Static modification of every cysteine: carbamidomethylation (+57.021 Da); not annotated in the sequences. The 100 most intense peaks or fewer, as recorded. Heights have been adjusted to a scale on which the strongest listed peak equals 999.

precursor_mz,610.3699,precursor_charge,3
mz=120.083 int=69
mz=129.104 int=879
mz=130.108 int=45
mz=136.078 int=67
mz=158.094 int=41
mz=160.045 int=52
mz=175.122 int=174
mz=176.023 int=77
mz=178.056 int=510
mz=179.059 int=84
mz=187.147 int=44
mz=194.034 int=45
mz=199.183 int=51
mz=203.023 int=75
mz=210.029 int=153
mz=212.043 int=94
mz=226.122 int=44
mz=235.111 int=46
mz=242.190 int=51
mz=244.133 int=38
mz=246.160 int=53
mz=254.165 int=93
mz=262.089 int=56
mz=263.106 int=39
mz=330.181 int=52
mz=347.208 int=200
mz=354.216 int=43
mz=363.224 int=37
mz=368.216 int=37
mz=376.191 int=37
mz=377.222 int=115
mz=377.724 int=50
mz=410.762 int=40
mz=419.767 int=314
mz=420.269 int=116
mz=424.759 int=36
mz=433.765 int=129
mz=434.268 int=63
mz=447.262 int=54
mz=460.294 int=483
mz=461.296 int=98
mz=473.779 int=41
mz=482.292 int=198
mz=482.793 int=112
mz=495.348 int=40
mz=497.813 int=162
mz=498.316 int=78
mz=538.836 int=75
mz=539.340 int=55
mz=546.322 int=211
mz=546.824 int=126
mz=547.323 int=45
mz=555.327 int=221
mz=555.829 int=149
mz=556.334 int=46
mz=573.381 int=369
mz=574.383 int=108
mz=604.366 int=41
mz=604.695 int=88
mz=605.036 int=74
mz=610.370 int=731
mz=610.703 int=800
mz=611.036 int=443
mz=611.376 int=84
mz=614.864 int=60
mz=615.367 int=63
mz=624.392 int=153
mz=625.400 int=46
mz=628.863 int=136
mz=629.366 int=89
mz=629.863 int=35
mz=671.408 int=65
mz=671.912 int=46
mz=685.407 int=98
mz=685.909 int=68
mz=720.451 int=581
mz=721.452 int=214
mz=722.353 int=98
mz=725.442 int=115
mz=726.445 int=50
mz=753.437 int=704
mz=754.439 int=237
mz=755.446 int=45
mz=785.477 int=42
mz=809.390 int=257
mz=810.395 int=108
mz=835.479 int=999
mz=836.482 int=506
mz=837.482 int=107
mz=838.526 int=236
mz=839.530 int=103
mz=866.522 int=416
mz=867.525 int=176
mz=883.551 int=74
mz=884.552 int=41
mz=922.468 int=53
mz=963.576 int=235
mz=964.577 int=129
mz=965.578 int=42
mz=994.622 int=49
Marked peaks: 175.122 y1 +R, 460.294 y4 +ATL, 573.381 y5 +I, 963.576 y8 +RPH, 482.292 y8++, 538.836 y9++ +I, 671.408 y11++ +HK, 242.190 b2 +KI, 753.437 b6, 377.222 b6++, 866.522 b7 +I, 433.765 b7++, 628.863 b10++ +RPH, 685.407 b11++ +I, 158.094 y1-NH3, 347.208 y6-NH3++, 473.779 y8-NH3++, 368.216 b6-H2O++, 424.759 b7-H2O++, 725.442 a6, 838.526 a7, 604.366 prec-H2O+++, 604.695 prec-NH3+++, 610.370 prec+++, 377.724 b6++ M+1, 434.268 b7++ M+1, 461.296 y4 M+1, 482.793 y8++ M+1, 539.340 y9++ M+1, 574.383 y5 M+1, 610.703 prec+++ M+1, 611.036 prec+++ M+2, 611.376 prec+++ M+3, 629.366 b10++ M+1, 629.863 b10++ M+2, 671.912 y11++ M+1, 685.909 b11++ M+1, 726.445 a6 M+1, 754.439 b6 M+1, 755.446 b6 M+2, 839.530 a7 M+1, 867.525 b7 M+1, 964.577 y8 M+1, 965.578 y8 M+2
Sequence: KIVM(ox)HKIRPHIATLR (leaning, 75%); anything else (doubtful, 25%)

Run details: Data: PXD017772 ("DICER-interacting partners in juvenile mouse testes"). Taxonomy: Mus musculus. The study asks which proteins interact with the endonuclease DICER in male germ cells, as part of work on DICER's role in processing pericentric major satellite repeat transcripts during spermatogenesis. DICER was immunoprecipitated from juvenile mouse testis lysate in two replicates and compared with a rabbit IgG control immunoprecipitation. Recorded for this sample: material: testis lysate; time: 17-18 days postpartum; treatment: anti-DICER immunoprecipitation; extract: immunoprecipitate, on-bead trypsin digest. Digestion of the proteins employed trypsin. Instrument: Q Exactive HF-X; fragmentation: HCD.